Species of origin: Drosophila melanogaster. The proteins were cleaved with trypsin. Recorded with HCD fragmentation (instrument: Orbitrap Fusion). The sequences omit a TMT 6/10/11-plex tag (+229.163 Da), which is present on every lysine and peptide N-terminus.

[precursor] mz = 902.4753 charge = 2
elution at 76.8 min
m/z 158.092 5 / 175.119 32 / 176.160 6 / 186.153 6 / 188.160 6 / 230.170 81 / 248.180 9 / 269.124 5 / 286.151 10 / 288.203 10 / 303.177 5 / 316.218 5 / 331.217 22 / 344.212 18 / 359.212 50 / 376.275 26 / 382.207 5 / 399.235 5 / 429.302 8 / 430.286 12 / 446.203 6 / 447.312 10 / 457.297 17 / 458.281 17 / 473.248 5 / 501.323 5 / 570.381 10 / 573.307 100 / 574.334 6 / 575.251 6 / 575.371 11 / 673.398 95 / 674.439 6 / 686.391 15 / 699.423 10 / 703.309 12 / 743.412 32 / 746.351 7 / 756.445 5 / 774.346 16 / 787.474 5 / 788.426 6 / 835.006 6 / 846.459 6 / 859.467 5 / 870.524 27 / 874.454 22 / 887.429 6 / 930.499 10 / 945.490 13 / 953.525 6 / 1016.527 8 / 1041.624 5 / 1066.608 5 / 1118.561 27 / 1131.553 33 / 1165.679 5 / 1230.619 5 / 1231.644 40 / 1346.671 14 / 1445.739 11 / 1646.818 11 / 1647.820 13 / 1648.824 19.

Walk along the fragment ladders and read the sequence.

Precursor: m/z 902.4753; charge: 2+; neutral mass: 1802.936 Da.

y series from the C-terminal end, starting value H2O + H+ (19.018):
y1 175.119: +156.101 = R
y2 303.177: +128.058 = Q
y ion 574.334: +271.157 = a stretch of undetermined residues
y ion 673.398: +99.064 = V
y ion 788.426: +115.028 = D
y ion 859.467: +71.041 = A
y ion 930.499: +71.032 = A
y ion 1118.561: +188.062 = a gap that may be G + M, or S + T (this step gives no order)
y ion 1231.644: +113.083 = L/I
y ion 1346.671: +115.027 = D
y ion 1445.739: +99.068 = V
What is left from the last y ion to MH+: 358.20 = E with the terminal +229.16

b-ion series, N-terminus onward, starting at 1.007 (a proton):
b1 359.212: +358.205 = E with the terminal +229.16
b2 458.281: +99.069 = V
b3 573.307: +115.026 = D
b4 686.391: +113.084 = L/I
b5 743.412: +57.021 = G
b6 874.454: +131.042 = M
b7 945.490: +71.036 = A
b8 1016.527: +71.037 = A
b9 1131.553: +115.026 = D
b10 1230.619: +99.066 = V

Combined: EVDLGMAADV<271.157>QR. These steps give only the mass of each gap. Read L as L or I.

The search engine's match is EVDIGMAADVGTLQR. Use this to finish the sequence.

Gap 271.157 -> GTL (271.153)
Total: 1802.940 Da calculated, 1802.936 Da from the precursor.

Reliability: almost certain
Fragment matches: 573.307 = b3; 673.398 = y6; 230.170 = whole tag; 359.212 = b1; 1231.644 = y12; 1131.553 = b9; 743.412 = b5; 175.119 = y1; 1118.561 = y11; 331.217 = a1; 874.454 = b6; 458.281 = b2; 686.391 = b4; 1346.671 = y13; 945.490 = b7; 430.286 = a2; 1445.739 = y14; 286.151 = y2-NH3; 930.499 = y9; 1016.527 = b8; 846.459 = a6; 788.426 = y7; 574.334 = y5; 1230.619 = b10; 399.235 = y3-NH3; 859.467 = y8; 303.177 = y2; 158.092 = y1-NH3